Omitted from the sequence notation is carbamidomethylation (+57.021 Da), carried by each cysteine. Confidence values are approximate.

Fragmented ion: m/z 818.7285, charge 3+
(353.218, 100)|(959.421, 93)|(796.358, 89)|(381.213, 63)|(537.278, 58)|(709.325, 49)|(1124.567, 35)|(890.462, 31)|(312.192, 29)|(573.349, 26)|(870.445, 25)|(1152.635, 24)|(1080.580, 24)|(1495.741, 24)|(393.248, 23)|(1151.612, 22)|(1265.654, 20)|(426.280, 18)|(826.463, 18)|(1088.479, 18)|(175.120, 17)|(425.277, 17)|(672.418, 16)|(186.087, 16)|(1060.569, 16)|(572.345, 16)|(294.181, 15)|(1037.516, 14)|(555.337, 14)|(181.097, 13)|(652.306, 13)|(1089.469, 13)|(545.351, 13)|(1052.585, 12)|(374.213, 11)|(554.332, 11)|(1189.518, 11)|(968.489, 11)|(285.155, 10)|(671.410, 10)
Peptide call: [Gln->pyro-Glu]-QLGVFGERPIANTEYSGDYAQR, confident
Calculated mass: 2453.1612 Da
Intensity explained: 63%
Cleavages seen: 13 of 21
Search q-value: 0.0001
Precursor neutral mass: 2453.164 Da
Order taken from the database: Q1-V4, F5-R8, P9-I10, A20-Q21
Fragment assignments:
(353.218, 100) a4|(959.421, 93) y8|(796.358, 89) y7|(381.213, 63) b4|(537.278, 58) y4|(709.325, 49) y6|(1124.567, 35) ?|(890.462, 31) ?|(312.192, 29) ?|(573.349, 26) ?|(870.445, 25) b8|(1152.635, 24) ?|(1080.580, 24) b10|(1495.741, 24) b14|(393.248, 23) ?|(1151.612, 22) b11|(1265.654, 20) b12|(426.280, 18) ?|(826.463, 18) ?|(1088.479, 18) y9|(175.120, 17) y1|(425.277, 17) ?|(672.418, 16) ?|(186.087, 16) internal AN|(1060.569, 16) ?|(572.345, 16) ?|(294.181, 15) ?|(1037.516, 14) ?|(555.337, 14) ?|(181.097, 13) ?|(652.306, 13) y5|(1089.469, 13) ?|(545.351, 13) ?|(1052.585, 12) a10|(374.213, 11) y3|(554.332, 11) ?|(1189.518, 11) y10|(968.489, 11) ?|(285.155, 10) ?|(671.410, 10) ?

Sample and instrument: Sample details: organism: Helicobacter pylori. Proteolysis: trypsin.